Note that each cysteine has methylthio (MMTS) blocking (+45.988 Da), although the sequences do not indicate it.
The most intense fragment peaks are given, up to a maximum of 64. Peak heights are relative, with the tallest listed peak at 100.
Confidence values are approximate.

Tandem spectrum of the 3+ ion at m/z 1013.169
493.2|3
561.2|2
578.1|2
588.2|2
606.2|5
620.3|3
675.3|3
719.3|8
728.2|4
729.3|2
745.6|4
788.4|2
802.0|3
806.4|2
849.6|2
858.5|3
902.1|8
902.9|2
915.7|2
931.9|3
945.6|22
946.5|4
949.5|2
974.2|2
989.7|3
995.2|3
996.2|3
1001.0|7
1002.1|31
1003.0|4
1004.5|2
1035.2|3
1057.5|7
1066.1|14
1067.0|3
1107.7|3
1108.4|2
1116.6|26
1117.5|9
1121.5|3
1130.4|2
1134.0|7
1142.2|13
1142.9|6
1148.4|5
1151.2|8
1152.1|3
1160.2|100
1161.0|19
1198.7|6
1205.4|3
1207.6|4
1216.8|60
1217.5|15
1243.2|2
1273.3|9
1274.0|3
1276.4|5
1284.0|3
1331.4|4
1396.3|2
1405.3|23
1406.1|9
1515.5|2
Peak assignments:
728.2 → y7
1004.5 → y9 +YL
1205.4 → y11 +SN
802.0 → y15++
858.5 → y16++ +L
902.1 → y17++ +S
945.6 → y18++ +S
1002.1 → y19++ +L
1066.1 → y20++ +Q
1116.6 → y21++ +T
1160.2 → y22++ +S
1216.8 → y23++ +L
1273.3 → y24++ +L
1405.3 → y26++ +CD
493.2 → b4
606.2 → b5 +L
719.3 → b6 +L
806.4 → b7 +S
1148.4 → b10 +TQL
1151.2 → y22-H2O++
588.2 → b5-H2O
1217.5 → b11-H2O
729.3 → y7 iso1
Peptide matches:
#1 VECDLLSTQLSSLINVASNYLNAGMHAK (prob. 0.99)
Theoretical neutral mass: 3036.4719 Da | Intensity explained: 67% | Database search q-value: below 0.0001 | Protein's organism: Bemisia tabaci | Neutral mass: 3036.485 Da | Order taken from the database: V1-E2, C3-D4, I14-A17, S18-N19, Y20-L21, N22-K28

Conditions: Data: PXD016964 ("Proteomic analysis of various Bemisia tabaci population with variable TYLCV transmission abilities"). Organism: Bemisia tabaci. Recorded for this sample: material: whole adult insects; medium: cotton seedlings. Enzyme: trypsin. Analysis was carried out on LTQ Orbitrap Velos. Expect fragment mass errors of up to 0.5 m/z.